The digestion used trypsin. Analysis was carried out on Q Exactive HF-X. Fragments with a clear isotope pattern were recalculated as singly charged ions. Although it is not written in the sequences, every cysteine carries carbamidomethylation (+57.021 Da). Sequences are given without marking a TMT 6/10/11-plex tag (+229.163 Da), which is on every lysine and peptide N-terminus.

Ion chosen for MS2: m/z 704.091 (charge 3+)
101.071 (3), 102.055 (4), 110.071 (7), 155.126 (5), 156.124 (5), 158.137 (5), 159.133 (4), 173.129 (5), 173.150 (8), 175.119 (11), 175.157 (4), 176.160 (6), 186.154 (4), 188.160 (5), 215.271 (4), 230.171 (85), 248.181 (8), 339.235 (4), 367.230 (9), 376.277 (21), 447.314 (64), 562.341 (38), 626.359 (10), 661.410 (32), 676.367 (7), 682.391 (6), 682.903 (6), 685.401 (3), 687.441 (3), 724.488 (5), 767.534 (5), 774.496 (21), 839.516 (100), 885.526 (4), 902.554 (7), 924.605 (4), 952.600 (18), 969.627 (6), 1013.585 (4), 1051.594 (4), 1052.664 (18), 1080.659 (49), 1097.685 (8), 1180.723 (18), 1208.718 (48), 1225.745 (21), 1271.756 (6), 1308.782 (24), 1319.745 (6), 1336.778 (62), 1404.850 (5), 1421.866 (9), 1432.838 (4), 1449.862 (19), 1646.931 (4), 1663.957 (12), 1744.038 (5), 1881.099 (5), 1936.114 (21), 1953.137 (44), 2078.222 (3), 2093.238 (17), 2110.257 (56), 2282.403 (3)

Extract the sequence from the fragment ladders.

The neutral mass of the precursor (m/z 704.091, 3+) is 2109.251 Da.

y series, read from the C-terminus, starting from water plus a proton (19.018):
y1 376.277: +357.259 = K(+229.16)
y2 447.314: +71.037 = A
y3 562.341: +115.027 = D
y4 661.410: +99.069 = V
y5 774.496: +113.086 = L/I
y6 902.554: +128.058 = Q
y ion 1271.756: +369.202 = a gap that this step does not resolve
y ion 1744.038: +472.282 = a gap (could be D + K(+229.16), in either order)
Remainder from the last y ion to MH+: 366.22 = H with the terminal +229.16

The b series goes from the N-terminus, and its starting value is a proton (1.007):
b1 367.230: +366.223 = H with the terminal +229.16
b2 724.488: +357.258 = K(+229.16)
b3 839.516: +115.028 = D
b4 952.600: +113.084 = L/I
b5 1080.659: +128.059 = Q
b6 1208.718: +128.059 = Q
b7 1336.778: +128.060 = Q
b8 1449.862: +113.084 = L/I
b10 1663.957: +214.095 = a gap (could be D + V, in either order)
From the last b ion up to MH+ less water: 428.29 = a gap (could be A + K(+229.16), in either order)

It matches HKDLQQQLVDAK, which is 2109.251 Da by calculation. Caveat: nothing in these steps tells L from I.

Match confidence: secure
Annotation:
y1 376.277
y2 447.314
y3 562.341
y4 661.410
y5 774.496
y6 902.554
y9 1271.756
y11 1744.038
b1 367.230
b2 724.488
b3 839.516
b4 952.600
b5 1080.659
b6 1208.718
b7 1336.778
b8 1449.862
b10 1663.957
y6-NH3 885.526
y7-NH3 1013.585
b7-NH3 1319.745
b8-NH3 1432.838
b10-NH3 1646.931
a1 339.235
a4 924.605
a5 1052.664
a6 1180.723
a7 1308.782
a8 1421.866
precursor 2110.257
imm(Q) 101.071
imm(H) 110.071
tag ion 230.171